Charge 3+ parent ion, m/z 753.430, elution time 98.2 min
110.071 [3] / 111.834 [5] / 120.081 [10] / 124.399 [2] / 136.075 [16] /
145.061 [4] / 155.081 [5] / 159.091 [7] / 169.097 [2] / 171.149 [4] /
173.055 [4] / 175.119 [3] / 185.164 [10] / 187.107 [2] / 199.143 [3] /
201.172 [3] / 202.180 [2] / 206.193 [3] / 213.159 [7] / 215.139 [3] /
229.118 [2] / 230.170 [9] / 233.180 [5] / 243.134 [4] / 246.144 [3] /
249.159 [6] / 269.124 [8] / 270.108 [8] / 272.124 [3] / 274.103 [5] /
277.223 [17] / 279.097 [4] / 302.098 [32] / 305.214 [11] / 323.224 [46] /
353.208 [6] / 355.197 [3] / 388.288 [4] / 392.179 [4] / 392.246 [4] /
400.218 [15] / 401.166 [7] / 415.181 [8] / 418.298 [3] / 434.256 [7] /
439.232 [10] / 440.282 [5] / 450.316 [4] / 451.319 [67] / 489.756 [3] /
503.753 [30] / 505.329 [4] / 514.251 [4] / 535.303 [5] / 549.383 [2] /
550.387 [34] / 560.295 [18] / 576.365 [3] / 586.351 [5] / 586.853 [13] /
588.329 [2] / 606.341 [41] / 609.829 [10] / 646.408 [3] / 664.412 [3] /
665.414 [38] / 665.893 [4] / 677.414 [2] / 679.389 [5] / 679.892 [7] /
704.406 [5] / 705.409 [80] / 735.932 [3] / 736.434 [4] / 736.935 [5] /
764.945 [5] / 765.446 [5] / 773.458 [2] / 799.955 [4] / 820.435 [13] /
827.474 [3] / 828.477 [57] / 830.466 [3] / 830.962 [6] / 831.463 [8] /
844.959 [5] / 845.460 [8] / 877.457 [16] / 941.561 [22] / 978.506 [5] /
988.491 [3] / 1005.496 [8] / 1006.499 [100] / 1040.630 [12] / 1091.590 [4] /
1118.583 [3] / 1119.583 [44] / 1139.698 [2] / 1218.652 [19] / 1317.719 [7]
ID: (tmtpro)-ETAVDGELVVLYDVK(tmtpro), 99%
Elemental formula: C90[13C]14H170N18[15N]4O32
Share of listed intensity explained: 64%
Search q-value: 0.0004
Organism: Homo sapiens
Order taken from the database: none
Identified fragments: 451.319 (y1); 550.387 (y2); 665.414 (y3); 828.477 (y4); 941.561 (y5); 1040.630 (y6); 1139.698 (y7); 434.256 (b1); 535.303 (b2); 606.341 (b3); 705.409 (b4); 820.435 (b5); 877.457 (b6); 1006.499 (b7); 1119.583 (b8); 1218.652 (b9); 1317.719 (b10); 588.329 (b3-H2O); 988.491 (b7-H2O); 677.414 (a4); 978.506 (a7); 1091.590 (a8); 145.061 (DG-CO internal); 171.149 (VV-CO internal); 173.055 (DG internal); 185.164 (LV-CO internal); 199.143 (VV internal); 213.159 (LV internal); 215.139 (EL-CO internal); 243.134 (EL internal); 272.124 (VDG internal); 279.097 (YD internal); 302.098 (DGE internal); 392.179 (LYD internal); 401.166 (VDGE internal); 415.181 (DGEL internal); 136.075 (imm(Y)); 305.214 (whole tag)

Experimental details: The origin of the sample is Homo sapiens. Proteolysis was carried out with trypsin. How were the spectra acquired? On Orbitrap Exploris 480, using HCD.